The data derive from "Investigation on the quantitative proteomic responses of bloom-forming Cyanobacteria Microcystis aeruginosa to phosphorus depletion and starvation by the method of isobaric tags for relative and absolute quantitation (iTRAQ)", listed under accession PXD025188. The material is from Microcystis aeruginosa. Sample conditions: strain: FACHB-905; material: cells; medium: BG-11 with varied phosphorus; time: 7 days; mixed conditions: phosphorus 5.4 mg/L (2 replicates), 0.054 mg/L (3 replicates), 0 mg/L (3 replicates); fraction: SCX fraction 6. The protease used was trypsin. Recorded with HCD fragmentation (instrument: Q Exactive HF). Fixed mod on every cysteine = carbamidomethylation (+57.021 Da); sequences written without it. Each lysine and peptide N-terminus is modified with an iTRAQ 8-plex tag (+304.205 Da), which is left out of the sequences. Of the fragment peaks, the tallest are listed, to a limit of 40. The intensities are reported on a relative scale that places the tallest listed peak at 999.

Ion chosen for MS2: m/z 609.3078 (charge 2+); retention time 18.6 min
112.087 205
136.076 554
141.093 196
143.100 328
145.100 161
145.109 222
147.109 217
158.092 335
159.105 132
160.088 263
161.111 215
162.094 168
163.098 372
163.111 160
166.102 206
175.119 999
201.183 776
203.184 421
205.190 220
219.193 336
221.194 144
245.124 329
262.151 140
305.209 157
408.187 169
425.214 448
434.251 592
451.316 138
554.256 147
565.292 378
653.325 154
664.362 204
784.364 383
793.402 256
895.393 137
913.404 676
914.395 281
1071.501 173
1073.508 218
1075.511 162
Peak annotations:
Imm-R-NH3 112.09
Imm-Y 136.08
y1-NH3 158.09
y1 175.12
y2-NH3 245.12
y2 262.15
y3-NH3 408.19
y3 425.21
b1 434.25
y4 554.26
b2 565.29
y5 653.33
b3 664.36
y6 784.36
b4 793.40
Hits: {"EMVEYSR": "firm"}
Formula: C45[13C]7H84N13[15N]O17S
Calculated mass: 1216.6065 Da
Mass error: -4.5 ppm
Explained intensity: 45%
Bond coverage: 6 of 6
Protein's organism: Microcystis aeruginosa